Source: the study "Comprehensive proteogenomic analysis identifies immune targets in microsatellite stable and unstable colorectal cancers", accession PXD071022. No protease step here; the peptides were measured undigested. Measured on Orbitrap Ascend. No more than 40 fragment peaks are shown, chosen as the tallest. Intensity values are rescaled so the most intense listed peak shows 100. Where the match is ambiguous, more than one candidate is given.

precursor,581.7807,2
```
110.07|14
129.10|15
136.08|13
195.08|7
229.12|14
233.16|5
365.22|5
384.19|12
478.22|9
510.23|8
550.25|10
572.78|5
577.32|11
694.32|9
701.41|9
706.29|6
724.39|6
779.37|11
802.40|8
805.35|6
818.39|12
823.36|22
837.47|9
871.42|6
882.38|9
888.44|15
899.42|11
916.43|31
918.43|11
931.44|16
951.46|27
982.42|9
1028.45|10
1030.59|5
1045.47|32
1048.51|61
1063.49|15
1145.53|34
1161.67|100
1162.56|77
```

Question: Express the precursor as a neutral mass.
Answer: The m/z less the proton mass (1.00728), all multiplied by 2, is 1161.547 Da.

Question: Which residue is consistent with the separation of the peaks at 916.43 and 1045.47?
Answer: Gap of 129.04 observed, consistent with residue mass 129.04 for glutamate (E).

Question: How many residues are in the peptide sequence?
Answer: Residue count: 9.

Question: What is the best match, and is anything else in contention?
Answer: NPKEFYHEV
Match probability: 99%

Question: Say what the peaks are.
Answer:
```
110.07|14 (imm(H))
129.10|15 (none)
136.08|13 (imm(Y))
195.08|7 (b2-NH3)
229.12|14 (y2-H2O)
233.16|5 (none)
365.22|5 (none)
384.19|12 (y3)
478.22|9 (none)
510.23|8 (none)
550.25|10 (none)
572.78|5 (parent-H2O(2+))
577.32|11 (none)
694.32|9 (y5)
701.41|9 (none)
706.29|6 (none)
724.39|6 (none)
779.37|11 (b6)
802.40|8 (none)
805.35|6 (y6-H2O)
818.39|12 (none)
823.36|22 (y6)
837.47|9 (none)
871.42|6 (none)
882.38|9 (none)
888.44|15 (a7)
899.42|11 (none)
916.43|31 (b7)
918.43|11 (none)
931.44|16 (none)
951.46|27 (y7)
982.42|9 (none)
1028.45|10 (b8-NH3)
1030.59|5 (none)
1045.47|32 (b8)
1048.51|61 (y8)
1063.49|15 (none)
1145.53|34 (none)
1161.67|100 (none)
1162.56|77 (parent)
```

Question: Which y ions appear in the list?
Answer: y3, y5, y6, y7 and y8.

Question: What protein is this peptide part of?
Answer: Pre-mRNA-processing-splicing factor 8 (PRPF8, Q6P2Q9), residues 2300 to 2308.